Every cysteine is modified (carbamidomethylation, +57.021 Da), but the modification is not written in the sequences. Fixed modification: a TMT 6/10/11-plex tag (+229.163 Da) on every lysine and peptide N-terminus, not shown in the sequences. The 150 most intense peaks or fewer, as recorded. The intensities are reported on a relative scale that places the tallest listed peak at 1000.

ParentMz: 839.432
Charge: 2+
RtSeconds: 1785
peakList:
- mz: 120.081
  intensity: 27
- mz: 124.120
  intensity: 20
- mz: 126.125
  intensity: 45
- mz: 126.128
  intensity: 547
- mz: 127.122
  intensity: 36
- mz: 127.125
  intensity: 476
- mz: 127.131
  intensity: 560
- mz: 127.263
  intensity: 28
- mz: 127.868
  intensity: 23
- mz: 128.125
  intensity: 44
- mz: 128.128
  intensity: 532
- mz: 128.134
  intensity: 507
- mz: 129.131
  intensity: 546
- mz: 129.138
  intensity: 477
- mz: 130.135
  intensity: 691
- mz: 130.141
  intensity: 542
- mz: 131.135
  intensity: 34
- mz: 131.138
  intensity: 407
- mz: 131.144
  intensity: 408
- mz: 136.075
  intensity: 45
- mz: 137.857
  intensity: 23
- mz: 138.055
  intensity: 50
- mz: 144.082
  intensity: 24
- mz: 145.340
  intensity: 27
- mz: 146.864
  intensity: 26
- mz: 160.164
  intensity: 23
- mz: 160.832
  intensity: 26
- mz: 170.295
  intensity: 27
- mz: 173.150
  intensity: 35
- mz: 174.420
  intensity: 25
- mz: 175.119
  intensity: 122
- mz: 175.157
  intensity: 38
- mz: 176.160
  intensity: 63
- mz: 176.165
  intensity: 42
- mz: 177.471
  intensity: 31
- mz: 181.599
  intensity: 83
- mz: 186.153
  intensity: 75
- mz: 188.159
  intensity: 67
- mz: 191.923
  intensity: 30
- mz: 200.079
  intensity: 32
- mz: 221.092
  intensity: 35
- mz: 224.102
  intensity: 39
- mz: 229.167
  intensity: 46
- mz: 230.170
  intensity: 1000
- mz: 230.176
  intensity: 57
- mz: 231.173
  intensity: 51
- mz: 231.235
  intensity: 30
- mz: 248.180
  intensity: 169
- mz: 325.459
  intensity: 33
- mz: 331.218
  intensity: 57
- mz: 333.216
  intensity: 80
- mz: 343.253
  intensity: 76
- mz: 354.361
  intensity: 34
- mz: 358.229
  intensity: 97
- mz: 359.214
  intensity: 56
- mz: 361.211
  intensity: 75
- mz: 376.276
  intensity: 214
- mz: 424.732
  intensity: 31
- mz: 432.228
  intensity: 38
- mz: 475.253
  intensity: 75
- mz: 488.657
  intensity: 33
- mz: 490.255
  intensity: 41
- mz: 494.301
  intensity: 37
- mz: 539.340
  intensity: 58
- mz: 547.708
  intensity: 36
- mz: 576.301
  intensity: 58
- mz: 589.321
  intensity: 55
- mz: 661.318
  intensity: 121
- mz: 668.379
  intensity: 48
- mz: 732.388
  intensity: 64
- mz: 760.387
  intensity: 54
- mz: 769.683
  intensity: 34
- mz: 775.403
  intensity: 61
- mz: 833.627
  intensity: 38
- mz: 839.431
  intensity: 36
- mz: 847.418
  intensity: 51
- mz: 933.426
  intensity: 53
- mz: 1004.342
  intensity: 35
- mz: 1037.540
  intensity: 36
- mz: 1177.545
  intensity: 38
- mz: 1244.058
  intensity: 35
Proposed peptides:
1. MNEGVSYEYK, 0.99
PTMs: only the fixed ones
Calculated monoisotopic mass: 1676.8486 Da
Backbone bonds with an ion: 8 of 9
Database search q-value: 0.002
Measured neutral mass: 1676.849 Da
Annotated peaks:
126.125: reporter ion
126.128: reporter ion
127.122: reporter ion
127.125: reporter ion
127.131: reporter ion
128.125: reporter ion
128.128: reporter ion
128.134: reporter ion
129.131: reporter ion
129.138: reporter ion
130.135: reporter ion
130.141: reporter ion
131.135: reporter ion
131.138: reporter ion
131.144: reporter ion
136.075: imm. Y
230.170: tag ion
231.173: tag ion isotope
333.216: a1
361.211: b1
376.276: y1
475.253: b2
539.340: y2
576.301: a3
661.318: b4
668.379: y3
732.388: a5
760.387: b5
839.431: precursor^2+
847.418: b6

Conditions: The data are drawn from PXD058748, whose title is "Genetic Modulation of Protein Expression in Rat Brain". organism=Rattus norvegicus. The sample: material: whole brain. Proteolysis was carried out with trypsin. The mass spectrometer used was Orbitrap Fusion, with HCD as the fragmentation method.